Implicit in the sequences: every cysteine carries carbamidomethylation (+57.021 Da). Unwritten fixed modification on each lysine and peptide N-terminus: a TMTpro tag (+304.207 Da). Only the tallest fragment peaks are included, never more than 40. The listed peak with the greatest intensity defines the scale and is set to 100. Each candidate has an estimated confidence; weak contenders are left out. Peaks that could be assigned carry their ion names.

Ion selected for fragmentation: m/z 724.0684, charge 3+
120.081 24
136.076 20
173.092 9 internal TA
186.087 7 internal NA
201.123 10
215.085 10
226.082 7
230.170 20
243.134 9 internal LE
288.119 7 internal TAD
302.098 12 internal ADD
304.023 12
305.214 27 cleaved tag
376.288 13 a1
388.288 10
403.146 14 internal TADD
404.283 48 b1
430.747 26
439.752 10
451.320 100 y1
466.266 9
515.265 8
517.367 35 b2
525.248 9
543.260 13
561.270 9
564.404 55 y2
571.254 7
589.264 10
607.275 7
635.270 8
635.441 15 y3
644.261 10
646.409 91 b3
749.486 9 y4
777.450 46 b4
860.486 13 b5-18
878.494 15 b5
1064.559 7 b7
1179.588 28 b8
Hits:
1) VLEMTADDLENALK (very strong)
Chemical formula: C82[13C]14H162N18[15N]4O31S; Precursor mass error: -0.7 ppm; Explained intensity: 70%; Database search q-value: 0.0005; Order not shown by the fragments: A6-D7, L9-E10

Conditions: The material is from Rattus norvegicus. The sample: strain: Wistar (RjHan:WI), male; material: liver; fraction: 2. Digestion was done with trypsin. Recorded with HCD fragmentation (instrument: Q Exactive HF).